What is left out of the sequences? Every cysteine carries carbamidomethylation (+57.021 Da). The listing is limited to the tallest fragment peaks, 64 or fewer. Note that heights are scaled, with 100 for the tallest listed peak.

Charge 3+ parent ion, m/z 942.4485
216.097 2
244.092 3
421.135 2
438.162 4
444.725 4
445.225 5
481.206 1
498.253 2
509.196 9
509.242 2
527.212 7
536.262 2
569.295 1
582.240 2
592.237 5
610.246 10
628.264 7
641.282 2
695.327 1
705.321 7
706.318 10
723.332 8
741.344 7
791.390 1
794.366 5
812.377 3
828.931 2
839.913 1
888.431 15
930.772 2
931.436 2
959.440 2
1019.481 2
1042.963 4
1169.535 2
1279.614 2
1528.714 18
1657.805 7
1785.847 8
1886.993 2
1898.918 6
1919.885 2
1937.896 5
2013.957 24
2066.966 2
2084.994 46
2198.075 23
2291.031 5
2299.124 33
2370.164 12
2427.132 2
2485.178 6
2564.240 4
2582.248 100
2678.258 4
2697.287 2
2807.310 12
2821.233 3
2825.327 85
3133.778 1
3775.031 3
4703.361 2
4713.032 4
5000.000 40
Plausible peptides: {"ENPDATIADLEKPGIDEEPQQCSLR": 0.99}
Monoisotopic mass: 2824.3185 Da; Intensity explained: 80%; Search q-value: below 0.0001
Matched peaks: 216.097 a2; 244.092 b2; 438.162 b4-H2O; 444.725 y7++; 445.225 y7++ isotope; 498.253 int. PDATI; 509.196 b5-H2O; 509.242 y8++; 527.212 b5; 569.295 int. PDATIA; 610.246 b6-H2O; 628.264 b6; 641.282 int. PGIDEE; 723.332 b7-H2O; 741.344 b7; 791.390 y6; 794.366 b8-H2O; 812.377 b8; 888.431 y7; 1169.535 b11; 1279.614 b12-H2O; 1528.714 y13; 1785.847 y15; 1898.918 y16; 1919.885 b18-H2O; 1937.896 b18; 2013.957 y17; 2066.966 y18-H2O; 2084.994 y18; 2198.075 y19; 2291.031 b21; 2299.124 y20; 2370.164 y21; 2485.178 y22; 2564.240 y23-H2O; 2582.248 y23; 2678.258 y24-H2O; 2825.327 prec

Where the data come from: The analysed material came from Adineta vaga. The peptides come from proteins digested with trypsin. Instrument: timsTOF Pro.